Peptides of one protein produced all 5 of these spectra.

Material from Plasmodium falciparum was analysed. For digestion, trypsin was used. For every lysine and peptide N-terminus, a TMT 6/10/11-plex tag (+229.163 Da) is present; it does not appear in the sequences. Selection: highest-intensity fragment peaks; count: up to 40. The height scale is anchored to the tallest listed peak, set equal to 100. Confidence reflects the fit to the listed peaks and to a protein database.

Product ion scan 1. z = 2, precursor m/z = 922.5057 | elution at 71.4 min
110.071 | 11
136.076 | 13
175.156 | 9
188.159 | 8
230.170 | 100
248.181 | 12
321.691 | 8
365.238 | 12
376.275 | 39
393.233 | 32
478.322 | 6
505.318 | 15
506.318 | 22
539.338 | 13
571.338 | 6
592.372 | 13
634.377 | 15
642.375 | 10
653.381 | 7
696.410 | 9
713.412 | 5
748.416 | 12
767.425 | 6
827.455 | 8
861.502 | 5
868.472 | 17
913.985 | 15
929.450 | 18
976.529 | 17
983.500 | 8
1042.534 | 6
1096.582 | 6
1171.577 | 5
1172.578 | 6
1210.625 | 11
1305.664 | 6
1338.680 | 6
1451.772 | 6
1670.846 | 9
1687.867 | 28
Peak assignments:
376.275  y1
539.338  y2
653.381  y3
767.425  y4
868.472  y5
983.500  y6
1096.582  y7
1210.625  y8
1338.680  y9
1451.772  y10
393.233  b1
506.318  b2
634.377  b3
748.416  b4
861.502  b5
976.529  b6
1305.664  b9
365.238  a1
478.322  a2
913.985  prec-NH3++
136.076  imm(Y)
230.170  intact tag
Candidates:
  YLQNLDTNNYK, 99%

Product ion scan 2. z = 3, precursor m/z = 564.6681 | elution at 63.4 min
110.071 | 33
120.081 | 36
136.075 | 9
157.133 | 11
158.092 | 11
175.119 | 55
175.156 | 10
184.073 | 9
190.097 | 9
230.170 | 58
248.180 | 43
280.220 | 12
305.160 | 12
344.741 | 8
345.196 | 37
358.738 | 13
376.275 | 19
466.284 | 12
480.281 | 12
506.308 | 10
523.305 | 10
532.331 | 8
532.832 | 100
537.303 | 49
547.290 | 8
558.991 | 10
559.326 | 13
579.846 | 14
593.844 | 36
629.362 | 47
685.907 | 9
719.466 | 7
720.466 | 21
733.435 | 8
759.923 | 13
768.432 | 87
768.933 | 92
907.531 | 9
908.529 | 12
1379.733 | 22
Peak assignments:
175.119  y1
506.308  y4
733.435  y6
358.738  b2++
480.281  b4++
537.303  b5++
593.844  b6++
629.362  b7++
685.907  b8++
158.092  y1-NH3
305.160  y2-NH3
558.991  prec-NH3+++
120.081  imm(F)
230.170  intact tag
559.326  prec-NH3+++ 13C
Candidates:
  KENENLAIFR, 99%

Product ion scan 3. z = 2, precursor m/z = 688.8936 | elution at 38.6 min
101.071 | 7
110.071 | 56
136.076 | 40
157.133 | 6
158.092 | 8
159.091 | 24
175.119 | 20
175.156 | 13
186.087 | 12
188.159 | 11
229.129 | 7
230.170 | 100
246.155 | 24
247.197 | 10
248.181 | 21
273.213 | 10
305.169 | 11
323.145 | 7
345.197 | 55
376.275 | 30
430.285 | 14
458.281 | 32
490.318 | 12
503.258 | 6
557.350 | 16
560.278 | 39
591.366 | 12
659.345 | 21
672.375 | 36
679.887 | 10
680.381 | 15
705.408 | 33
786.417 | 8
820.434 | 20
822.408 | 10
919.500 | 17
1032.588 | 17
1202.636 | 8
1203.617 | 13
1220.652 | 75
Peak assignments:
376.275  y1
490.318  y2
591.366  y3
705.408  y4
820.434  y5
919.500  y6
1032.588  y7
345.197  b1
458.281  b2
557.350  b3
672.375  b4
786.417  b5
430.285  a2
679.887  prec-H2O++
680.381  prec-NH3++
230.170  intact tag
Candidates:
  DIVN(deam)NTNK, 99%

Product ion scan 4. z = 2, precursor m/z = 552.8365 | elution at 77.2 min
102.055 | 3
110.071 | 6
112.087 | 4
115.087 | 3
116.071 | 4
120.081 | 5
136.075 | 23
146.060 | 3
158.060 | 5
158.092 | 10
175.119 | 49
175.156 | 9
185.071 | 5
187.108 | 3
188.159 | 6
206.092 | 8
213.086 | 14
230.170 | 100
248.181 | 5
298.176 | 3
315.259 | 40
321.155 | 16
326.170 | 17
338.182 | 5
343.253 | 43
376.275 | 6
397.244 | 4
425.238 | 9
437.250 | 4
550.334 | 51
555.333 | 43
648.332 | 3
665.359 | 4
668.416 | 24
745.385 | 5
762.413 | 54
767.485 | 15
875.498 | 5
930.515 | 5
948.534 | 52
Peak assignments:
175.119  y1
338.182  y2
437.250  y3
550.334  y4
665.359  y5
762.413  y6
343.253  b1
555.333  b3
668.416  b4
767.485  b5
158.092  y1-NH3
321.155  y2-NH3
648.332  y5-NH3
745.385  y6-NH3
315.259  a1
213.086  int. PD
326.170  int. PDI
425.238  int. PDIV
112.087  imm(R-NH3)
136.075  imm(Y)
230.170  intact tag
Candidates:
  IPDIVYR, 99%

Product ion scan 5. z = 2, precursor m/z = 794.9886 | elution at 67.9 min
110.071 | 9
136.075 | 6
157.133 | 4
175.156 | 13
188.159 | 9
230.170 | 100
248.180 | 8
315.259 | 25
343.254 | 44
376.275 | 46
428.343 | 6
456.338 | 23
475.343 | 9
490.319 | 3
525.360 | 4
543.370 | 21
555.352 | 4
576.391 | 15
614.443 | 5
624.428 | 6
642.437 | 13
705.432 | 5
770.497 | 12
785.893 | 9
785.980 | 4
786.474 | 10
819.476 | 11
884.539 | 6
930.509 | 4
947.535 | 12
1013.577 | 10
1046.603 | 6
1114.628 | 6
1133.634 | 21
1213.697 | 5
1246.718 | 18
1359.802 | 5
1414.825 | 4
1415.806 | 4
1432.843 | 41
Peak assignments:
376.275  y1
475.343  y2
576.391  y3
705.432  y4
819.476  y5
947.535  y6
1046.603  y7
1133.634  y8
1246.718  y9
343.254  b1
456.338  b2
543.370  b3
642.437  b4
770.497  b5
884.539  b6
1013.577  b7
1114.628  b8
1213.697  b9
930.509  y6-NH3
525.360  b3-H2O
624.428  b4-H2O
315.259  a1
428.343  a2
614.443  a4
785.980  prec-H2O++
786.474  prec-NH3++
230.170  intact tag
Candidates:
  IISVQNETVK, 99%

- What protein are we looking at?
  Adenylyl cyclase beta (PF3D7_0802600, C0H4R1).